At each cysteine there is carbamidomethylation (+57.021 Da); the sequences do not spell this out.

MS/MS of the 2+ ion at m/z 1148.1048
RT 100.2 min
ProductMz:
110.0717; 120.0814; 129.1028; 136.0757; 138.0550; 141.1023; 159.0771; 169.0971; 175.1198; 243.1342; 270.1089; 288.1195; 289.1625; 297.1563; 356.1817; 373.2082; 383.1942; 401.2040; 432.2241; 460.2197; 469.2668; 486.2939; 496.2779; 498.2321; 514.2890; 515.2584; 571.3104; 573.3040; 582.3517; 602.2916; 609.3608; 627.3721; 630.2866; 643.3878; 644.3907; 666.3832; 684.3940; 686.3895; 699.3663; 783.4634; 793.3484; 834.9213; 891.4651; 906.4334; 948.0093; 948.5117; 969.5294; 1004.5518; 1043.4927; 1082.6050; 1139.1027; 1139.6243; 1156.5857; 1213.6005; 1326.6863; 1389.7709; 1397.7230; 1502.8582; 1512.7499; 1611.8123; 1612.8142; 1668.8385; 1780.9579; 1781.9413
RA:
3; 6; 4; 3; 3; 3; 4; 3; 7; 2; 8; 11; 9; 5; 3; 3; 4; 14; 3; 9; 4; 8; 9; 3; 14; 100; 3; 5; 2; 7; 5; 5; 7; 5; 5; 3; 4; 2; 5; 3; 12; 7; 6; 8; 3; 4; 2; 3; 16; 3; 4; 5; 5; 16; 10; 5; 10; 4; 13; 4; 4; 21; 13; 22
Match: GTELLLGVDALGLHIYDPENR, probability 99%
Mods: none
Molecular formula: C102H163N27O33
Theoretical neutral mass: 2294.1907 Da
Matched intensity: 82%
Organism: Homo sapiens
Neutral mass: 2294.195 Da
Residues whose order the peaks leave open: G1-T2, P18-E19
Ions assigned:
| m/z | ion |
|---|---|
| 515.26 | y4 |
| 1668.84 | y15 |
| 1213.60 | y10 |
| 1043.49 | y8 |
| 401.20 | b4 |
| 514.29 | b5 |
| 1512.75 | y13 |
| 1780.96 | b17 |
| 793.35 | y6 |
| 288.12 | b3 |
| 1326.69 | y11 |
| 1397.72 | y12 |
| 289.16 | y2 |
| 496.28 | b5-H2O |
| 486.29 | a5 |
| 270.11 | b3-H2O |
| 906.43 | y7 |
| 834.92 | y15++ |
| 175.12 | y1 |
| 630.29 | y5 |
| 891.47 | y16++ |
| 1389.77 | b14 |
| 699.37 | y12++ |
| 609.36 | b6-H2O |
| 627.37 | b6 |
| 1156.59 | y9 |
| 1139.62 | b12 |
| 948.51 | y17++ 13C |
| 1612.81 | y14 13C |
| 684.39 | b7 |
| 1139.10 | prec-H2O++ |
| 1502.86 | b15 |
| 159.08 | b2 |
| 383.19 | b4-H2O |
| 1611.81 | y14 |
| 948.01 | y17++ |
| 498.23 | y4-NH3 |
| 373.21 | a4 |
| 136.08 | Y immonium |
| 783.46 | b8 |
| 110.07 | H immonium |
| 666.38 | b7-H2O |
| 1004.55 | y18++ |
| 1082.61 | b11 |
| 969.53 | b10 |
| 243.13 | internal EL |
| 686.39 | b14-H2O++ |

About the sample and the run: The sample was obtained from Homo sapiens. The peptides come from proteins digested with trypsin. These are HCD spectra.